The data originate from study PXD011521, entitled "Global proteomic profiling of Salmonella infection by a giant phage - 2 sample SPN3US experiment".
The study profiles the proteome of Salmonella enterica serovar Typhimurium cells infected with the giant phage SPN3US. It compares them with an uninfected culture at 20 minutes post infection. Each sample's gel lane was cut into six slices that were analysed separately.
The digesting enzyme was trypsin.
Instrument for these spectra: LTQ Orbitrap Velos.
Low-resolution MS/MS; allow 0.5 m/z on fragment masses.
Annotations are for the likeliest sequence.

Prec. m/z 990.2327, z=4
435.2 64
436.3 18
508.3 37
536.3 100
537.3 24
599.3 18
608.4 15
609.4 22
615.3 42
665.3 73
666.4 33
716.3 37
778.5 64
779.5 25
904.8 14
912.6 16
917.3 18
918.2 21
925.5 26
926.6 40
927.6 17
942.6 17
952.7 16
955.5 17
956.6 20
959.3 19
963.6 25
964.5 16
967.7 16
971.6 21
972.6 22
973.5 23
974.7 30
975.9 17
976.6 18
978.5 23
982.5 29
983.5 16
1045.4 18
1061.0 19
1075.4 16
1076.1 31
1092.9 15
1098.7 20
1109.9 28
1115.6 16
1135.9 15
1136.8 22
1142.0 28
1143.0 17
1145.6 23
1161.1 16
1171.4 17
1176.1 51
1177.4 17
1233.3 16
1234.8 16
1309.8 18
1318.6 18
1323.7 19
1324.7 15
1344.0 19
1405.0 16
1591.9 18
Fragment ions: 435.2 -> y3, 536.3 -> y4, 665.3 -> y5, 778.5 -> y6, 925.5 -> y7, 982.5 -> y8, 1145.6 -> y9, 926.6 -> y15^2, 1076.1 -> y18^2, 1233.3 -> y21^2, 1318.6 -> y23^2, 615.3 -> b5, 716.3 -> b6, 1323.7 -> b12, 904.8 -> b17^2, 1135.9 -> b21^2, 1171.4 -> b22^2, 436.3 -> y3 13C, 537.3 -> y4 13C, 666.4 -> y5 13C, 779.5 -> y6 13C, 983.5 -> y8 13C, 1324.7 -> b12 13C
Suggested sequence: VC[+57.0215]P[+15.9949]IETPEGPNIGLINSLSVYAQTNEYGFLETPYR
ID confidence: outside chance
Runners-up: VC[+57.0215]PIETP[+15.9949]EGPNIGLINSLSVYAQTNEYGFLETPYR, outside chance; VC[+57.0215]PIETPEGP[+15.9949]NIGLINSLSVYAQTNEYGFLETPYR, outside chance
These differ only in where the modification sits.